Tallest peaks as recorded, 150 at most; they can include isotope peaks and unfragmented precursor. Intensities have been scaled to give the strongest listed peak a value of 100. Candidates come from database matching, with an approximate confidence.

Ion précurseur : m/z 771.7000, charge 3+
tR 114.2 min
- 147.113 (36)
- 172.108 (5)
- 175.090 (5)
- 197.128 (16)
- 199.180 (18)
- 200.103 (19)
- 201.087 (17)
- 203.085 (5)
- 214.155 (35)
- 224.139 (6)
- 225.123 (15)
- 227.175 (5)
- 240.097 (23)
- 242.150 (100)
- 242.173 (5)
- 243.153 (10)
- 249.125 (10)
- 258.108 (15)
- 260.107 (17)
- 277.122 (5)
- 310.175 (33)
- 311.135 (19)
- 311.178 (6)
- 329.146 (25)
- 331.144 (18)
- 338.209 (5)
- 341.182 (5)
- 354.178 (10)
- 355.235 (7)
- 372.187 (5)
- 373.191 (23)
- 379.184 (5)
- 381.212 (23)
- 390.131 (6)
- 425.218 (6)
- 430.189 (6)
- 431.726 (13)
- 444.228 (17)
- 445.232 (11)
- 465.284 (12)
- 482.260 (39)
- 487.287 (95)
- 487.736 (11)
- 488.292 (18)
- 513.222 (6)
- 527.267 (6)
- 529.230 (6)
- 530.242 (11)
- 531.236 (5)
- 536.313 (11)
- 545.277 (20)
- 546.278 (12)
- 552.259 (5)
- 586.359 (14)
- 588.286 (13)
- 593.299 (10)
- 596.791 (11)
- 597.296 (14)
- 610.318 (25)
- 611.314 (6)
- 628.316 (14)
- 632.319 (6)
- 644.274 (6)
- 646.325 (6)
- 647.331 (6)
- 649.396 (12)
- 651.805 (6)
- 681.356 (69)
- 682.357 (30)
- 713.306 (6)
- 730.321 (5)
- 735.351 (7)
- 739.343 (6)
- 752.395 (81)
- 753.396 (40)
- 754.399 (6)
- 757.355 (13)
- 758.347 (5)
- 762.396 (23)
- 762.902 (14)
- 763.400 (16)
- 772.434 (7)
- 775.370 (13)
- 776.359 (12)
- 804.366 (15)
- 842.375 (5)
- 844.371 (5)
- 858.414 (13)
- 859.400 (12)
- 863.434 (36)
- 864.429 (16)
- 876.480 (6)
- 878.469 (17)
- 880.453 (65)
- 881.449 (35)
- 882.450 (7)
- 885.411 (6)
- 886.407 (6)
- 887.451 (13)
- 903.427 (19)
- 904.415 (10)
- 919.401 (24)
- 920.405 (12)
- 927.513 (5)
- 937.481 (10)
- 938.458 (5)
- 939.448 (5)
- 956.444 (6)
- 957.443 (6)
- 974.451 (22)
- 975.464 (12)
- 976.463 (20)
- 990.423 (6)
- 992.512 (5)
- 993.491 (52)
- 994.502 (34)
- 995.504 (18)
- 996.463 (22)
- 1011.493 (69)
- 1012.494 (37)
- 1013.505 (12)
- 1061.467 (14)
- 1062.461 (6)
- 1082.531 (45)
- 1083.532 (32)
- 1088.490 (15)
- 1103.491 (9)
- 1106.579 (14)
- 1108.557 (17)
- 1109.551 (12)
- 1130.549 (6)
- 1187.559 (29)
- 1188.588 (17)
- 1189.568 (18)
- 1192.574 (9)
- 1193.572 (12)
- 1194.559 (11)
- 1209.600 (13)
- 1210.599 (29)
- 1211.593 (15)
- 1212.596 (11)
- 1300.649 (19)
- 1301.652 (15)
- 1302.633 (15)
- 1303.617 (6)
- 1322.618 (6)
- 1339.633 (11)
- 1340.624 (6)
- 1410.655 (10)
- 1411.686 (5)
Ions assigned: 147.113 -> y(1); 172.108 -> internal-QA-CO; 175.090 -> internal-MA-CO; 200.103 -> internal-QA; 201.087 -> internal-AE; 203.085 -> internal-MA; 214.155 -> a(2); 224.139 -> b(2)-H2O; 225.123 -> b(2)-NH3; 240.097 -> internal-EQ-H2O; 242.150 -> b(2); 243.153 -> b(2) M+1; 258.108 -> internal-EQ; 260.107 -> internal-QM; 310.175 -> y(2); 311.135 -> internal-EQA-H2O; 311.178 -> y(2) M+1; 329.146 -> internal-EQA; 331.144 -> internal-QMA; 341.182 -> y(6) 2+; 372.187 -> internal-AAQT; 373.191 -> b(3); 381.212 -> y(3); 431.726 -> y(8)-H2O 2+; 444.228 -> b(4); 445.232 -> b(4) M+1; 482.260 -> y(4); 527.267 -> b(5)-H2O; 545.277 -> b(5); 546.278 -> b(5) M+1; 593.299 -> y(5)-NH3; 596.791 -> y(11)-H2O 2+; 597.296 -> y(11)-H2O 2+ M+1; 610.318 -> y(5); 628.316 -> b(6)-H2O; 646.325 -> b(6); 681.356 -> y(6); 682.357 -> y(6) M+1; 752.395 -> y(7); 753.396 -> y(7) M+1; 754.399 -> y(7) M+2; 757.355 -> b(7)-H2O; 758.347 -> b(7)-NH3; 775.370 -> b(7); 863.434 -> y(8)-NH3; 880.453 -> y(8); 881.449 -> y(8) M+1; 882.450 -> y(8) M+2; 885.411 -> b(8)-H2O; 886.407 -> b(8)-NH3; 903.427 -> b(8); 956.444 -> b(9)-H2O; 957.443 -> b(9)-NH3; 974.451 -> b(9); 993.491 -> y(9)-H2O; 994.502 -> y(9)-H2O M+1; 995.504 -> y(9)-H2O M+2; 1011.493 -> y(9); 1012.494 -> y(9) M+1; 1013.505 -> y(9) M+2; 1082.531 -> y(10); 1083.532 -> y(10) M+1; 1103.491 -> b(10); 1192.574 -> y(11)-H2O; 1193.572 -> y(11)-NH3; 1210.599 -> y(11); 1211.593 -> y(11) M+1; 1212.596 -> y(11) M+2; 1322.618 -> y(12)-NH3; 1339.633 -> y(12); 1410.655 -> y(13)
Leading candidate: IQMATTEQAEQAMQAAQTAYK, very strong
Theoretical neutral mass: 2312.0777 Da
Explained intensity: 63%
Cleavages seen: 19 of 20
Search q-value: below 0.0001
Source protein: L-glutamate gamma-semialdehyde dehydrogenase (B9G79_12515, A0A1Z3NA48)
Position in protein: 525-545
Residues the ladder does not order: I1-Q2
Looks chimeric with: QLLGDQDWVPSGVK [z=2] - 355.235 -> b(3); 487.287 -> y(5); 586.359 -> y(6); 772.434 -> y(7); 1130.549 -> y(10); 1300.649 -> y(12)

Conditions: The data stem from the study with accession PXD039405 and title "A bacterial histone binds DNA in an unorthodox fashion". The sample: organism: Bdellovibrio bacteriovorus; material: cells; extract: whole cell extract; method: Q Exactive, HCD, 120 min gradient. Digest: trypsin. Precursor fragmentation: HCD.